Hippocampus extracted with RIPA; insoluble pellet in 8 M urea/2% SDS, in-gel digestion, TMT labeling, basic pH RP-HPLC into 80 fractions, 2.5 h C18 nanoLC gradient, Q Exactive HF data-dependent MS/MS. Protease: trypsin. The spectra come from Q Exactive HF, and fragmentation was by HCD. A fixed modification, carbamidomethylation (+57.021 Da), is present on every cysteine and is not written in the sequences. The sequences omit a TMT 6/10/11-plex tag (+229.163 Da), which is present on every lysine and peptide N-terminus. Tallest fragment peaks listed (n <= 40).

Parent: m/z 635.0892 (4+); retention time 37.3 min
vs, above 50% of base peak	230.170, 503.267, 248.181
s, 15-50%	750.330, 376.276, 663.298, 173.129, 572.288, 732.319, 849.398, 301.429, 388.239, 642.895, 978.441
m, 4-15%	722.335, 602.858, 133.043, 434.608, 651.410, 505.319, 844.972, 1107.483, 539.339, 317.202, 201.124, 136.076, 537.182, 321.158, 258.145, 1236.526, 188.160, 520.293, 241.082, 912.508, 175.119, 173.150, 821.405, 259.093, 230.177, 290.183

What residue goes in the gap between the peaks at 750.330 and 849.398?
Taking the difference yields 99.068, in agreement with valine (V), residue mass 99.068.

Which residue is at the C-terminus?
Lysine (K).

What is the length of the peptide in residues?
It has 15 residues.

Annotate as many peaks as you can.
376.276 y1; 505.319 y2; 651.410 y6++; 434.608 y6+++; 844.972 y9++; 317.202 b1; 388.239 b2; 503.267 b3; 663.298 b4; 750.330 b5; 849.398 b6; 978.441 b7; 1107.483 b8; 1236.526 b9; 642.895 y6-NH3++; 732.319 b5-H2O; 722.335 a5; 821.405 a6; 241.082 int. EE-H2O; 259.093 int. EE; 133.043 immonium C(cam); 230.170 intact tag

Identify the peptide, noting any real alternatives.
SADCSVEEEPWKREK
Estimated confidence: 0.99
Not ruled out: none in contention